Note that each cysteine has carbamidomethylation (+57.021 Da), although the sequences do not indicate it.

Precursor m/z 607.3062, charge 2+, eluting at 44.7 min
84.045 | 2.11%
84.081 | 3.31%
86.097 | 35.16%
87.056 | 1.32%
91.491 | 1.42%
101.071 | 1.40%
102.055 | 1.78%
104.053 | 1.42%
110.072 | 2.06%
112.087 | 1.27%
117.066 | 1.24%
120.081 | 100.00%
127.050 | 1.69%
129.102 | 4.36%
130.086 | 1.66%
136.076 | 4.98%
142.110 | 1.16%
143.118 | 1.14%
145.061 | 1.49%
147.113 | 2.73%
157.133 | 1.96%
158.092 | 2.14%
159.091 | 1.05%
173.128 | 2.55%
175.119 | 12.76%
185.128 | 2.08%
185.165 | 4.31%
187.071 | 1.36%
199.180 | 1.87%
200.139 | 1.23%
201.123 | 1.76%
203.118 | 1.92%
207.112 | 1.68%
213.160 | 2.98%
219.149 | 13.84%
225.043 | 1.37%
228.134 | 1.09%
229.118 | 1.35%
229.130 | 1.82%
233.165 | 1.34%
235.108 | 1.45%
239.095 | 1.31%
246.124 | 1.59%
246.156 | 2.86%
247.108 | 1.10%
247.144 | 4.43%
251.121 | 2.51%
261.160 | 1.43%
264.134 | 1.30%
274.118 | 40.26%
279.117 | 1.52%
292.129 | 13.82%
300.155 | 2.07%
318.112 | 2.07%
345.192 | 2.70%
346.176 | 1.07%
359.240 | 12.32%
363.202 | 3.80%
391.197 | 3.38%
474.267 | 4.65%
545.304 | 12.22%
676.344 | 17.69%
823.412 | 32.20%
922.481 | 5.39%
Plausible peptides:
#1 GSFVFMADLAR	secure, 99%
Modifications: none | Monoisotopic mass: 1212.5961 Da | Error: +1.4 ppm | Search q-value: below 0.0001 | Taxon: Aliivibrio salmonicida | Precursor neutral mass: 1212.598 Da | Residues whose order the peaks leave open: G1-S2
Ions assigned: y1 175.119, y2 246.156, y3 359.240, y4 474.267, y5 545.304, y6 676.344, y7 823.412, y8 922.481, b2 145.061, b3 292.129, b4 391.197, y1-NH3 158.092, y2-NH3 229.130, b2-H2O 127.050, b3-H2O 274.118, a2 117.066, a3 264.134, a4 363.202, int. LA-CO 157.133, int. LA 185.128, int. AD 187.071, int. DL-CO 201.123, int. SF-CO 207.112, int. FV-CO 219.149, int. DL 229.118, int. SF 235.108, int. FV 247.144, int. FM-CO 251.121, int. FM 279.117, int. ADL 300.155, int. MAD 318.112, imm. L/I 86.097, imm. M 104.053, imm. R-NH3 112.087, imm. F 120.081

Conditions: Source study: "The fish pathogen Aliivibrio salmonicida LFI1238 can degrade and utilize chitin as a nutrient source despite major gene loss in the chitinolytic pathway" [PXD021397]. The analysed material came from Aliivibrio salmonicida LFI1238. The study tests whether the fish pathogen Aliivibrio salmonicida LFI1238 can degrade and use chitin despite gene decay in its chitinolytic pathway. Proteomics was done on cultures grown on beta-chitin as the sole carbon source, split into supernatant, cell pellet and substrate-bound fractions, to detect the chitinase and lytic polysaccharide monooxygenases. Experimental condition: strain: LFI1238; medium: minimal medium with 1% beta-chitin as sole carbon source; time: mid-exponential phase. The protein sample was treated with trypsin for digestion. Instrument: Q Exactive, HCD.